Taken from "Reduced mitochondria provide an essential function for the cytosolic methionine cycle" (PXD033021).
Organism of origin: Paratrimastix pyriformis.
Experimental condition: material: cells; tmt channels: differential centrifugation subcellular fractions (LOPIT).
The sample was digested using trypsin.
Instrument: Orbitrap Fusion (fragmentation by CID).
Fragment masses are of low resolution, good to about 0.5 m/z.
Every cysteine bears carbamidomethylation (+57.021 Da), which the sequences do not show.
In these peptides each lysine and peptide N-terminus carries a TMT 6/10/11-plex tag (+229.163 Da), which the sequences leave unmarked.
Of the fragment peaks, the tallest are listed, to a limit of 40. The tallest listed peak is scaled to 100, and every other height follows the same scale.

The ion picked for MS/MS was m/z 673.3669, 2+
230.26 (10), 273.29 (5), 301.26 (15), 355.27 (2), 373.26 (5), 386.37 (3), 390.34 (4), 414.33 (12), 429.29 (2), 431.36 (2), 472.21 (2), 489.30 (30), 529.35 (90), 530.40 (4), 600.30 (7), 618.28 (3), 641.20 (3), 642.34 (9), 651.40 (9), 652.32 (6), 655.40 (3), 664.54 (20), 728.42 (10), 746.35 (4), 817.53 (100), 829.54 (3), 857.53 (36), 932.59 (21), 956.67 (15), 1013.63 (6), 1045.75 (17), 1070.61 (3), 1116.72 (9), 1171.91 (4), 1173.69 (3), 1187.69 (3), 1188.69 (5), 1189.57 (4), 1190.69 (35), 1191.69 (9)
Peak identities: [(817.53, "y8"), (529.35, "b3"), (857.53, "b6"), (489.30, "y5"), (932.59, "y9"), (664.54, "precursor-H2O^2+"), (1045.75, "y10"), (956.67, "b7"), (301.26, "b1"), (414.33, "b2"), (728.42, "b5 or y7-H2O"), (1013.63, "b8"), (273.29, "a1"), (373.26, "y4-NH3"), (530.40, "b3 iso1"), (390.34, "y4"), (746.35, "y7"), (386.37, "a2"), (829.54, "a6"), (1070.61, "b9"), (618.28, "y6")]
Putative peptide: AIDAQEVGGTR
Assignment confidence: near certain
Calculated mass: 1344.7200 Da | Precursor mass error: -0.6 ppm | Share of listed intensity explained: 76% | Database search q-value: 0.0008 | Taxon: Paratrimastix pyriformis | Observed mass: 1344.719 Da